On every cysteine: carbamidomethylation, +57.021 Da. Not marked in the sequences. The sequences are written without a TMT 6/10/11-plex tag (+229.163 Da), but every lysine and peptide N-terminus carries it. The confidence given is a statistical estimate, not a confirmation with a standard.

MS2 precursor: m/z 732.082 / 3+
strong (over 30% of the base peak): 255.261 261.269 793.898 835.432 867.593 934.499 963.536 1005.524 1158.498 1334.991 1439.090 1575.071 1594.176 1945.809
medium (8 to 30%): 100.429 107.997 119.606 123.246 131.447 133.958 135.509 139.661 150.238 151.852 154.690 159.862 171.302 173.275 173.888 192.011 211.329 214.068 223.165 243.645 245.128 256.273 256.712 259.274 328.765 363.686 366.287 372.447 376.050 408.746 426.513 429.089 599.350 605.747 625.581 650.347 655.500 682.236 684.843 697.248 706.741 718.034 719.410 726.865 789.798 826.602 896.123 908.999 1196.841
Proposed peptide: YAWQGVALLPFVDEK, 90%
Formula: C100[13C]8H162N20[15N]2O26; Calculated monoisotopic mass: 2193.2240 Da; Explained intensity: 18%; Bond coverage: 6 of 14; Protein's organism: Mytilus galloprovincialis
Identified fragments:
b3	650.347
y4	719.410
b5	835.432
b6	934.499
y6	963.536
b7	1005.524

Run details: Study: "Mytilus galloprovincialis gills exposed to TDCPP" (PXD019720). This sample is of Mytilus galloprovincialis origin. enzyme=trypsin. The peptides were measured on LTQ Orbitrap Elite.